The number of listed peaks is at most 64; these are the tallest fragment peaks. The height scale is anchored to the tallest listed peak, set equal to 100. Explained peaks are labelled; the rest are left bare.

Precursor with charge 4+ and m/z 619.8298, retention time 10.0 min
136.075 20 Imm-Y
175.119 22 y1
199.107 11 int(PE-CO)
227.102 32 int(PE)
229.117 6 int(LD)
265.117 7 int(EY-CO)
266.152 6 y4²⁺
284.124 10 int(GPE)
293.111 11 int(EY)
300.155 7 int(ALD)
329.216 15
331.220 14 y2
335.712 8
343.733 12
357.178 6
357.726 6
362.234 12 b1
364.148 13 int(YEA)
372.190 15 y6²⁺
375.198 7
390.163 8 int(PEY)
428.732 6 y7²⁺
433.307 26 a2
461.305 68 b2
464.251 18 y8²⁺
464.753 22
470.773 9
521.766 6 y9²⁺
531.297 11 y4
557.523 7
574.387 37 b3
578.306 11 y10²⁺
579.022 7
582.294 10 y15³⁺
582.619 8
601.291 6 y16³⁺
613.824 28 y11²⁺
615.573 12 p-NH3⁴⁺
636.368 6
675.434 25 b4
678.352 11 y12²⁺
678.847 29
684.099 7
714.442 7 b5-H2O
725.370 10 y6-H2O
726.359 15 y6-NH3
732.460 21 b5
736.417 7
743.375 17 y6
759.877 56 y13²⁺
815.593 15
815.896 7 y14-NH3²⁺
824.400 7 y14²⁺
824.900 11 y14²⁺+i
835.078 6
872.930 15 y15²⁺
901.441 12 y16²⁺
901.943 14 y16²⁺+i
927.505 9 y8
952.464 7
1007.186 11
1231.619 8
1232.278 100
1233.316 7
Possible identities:
- [+304.2071]-GVLTGPEYEALDALPDAERR [almost certain]
Modifications: a TMTpro tag on the N-terminus
Formula: C102[13C]7H175N27[15N]2O36
Precursor error: -1.2 ppm
Matched intensity: 68%
Measured neutral mass: 2475.290 Da
Stretches of unproven order: P15-D16, A17-E18

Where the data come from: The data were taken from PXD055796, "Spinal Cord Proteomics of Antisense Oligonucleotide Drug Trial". Taxon: Homo sapiens. Experimental condition: run type: fraction series; material: spinal cord tissue; extract: high-pH reversed-phase peptide fraction; fraction: 54. The protein sample was treated with trypsin for digestion. Spectra from Orbitrap Astral, fragmentation method HCD.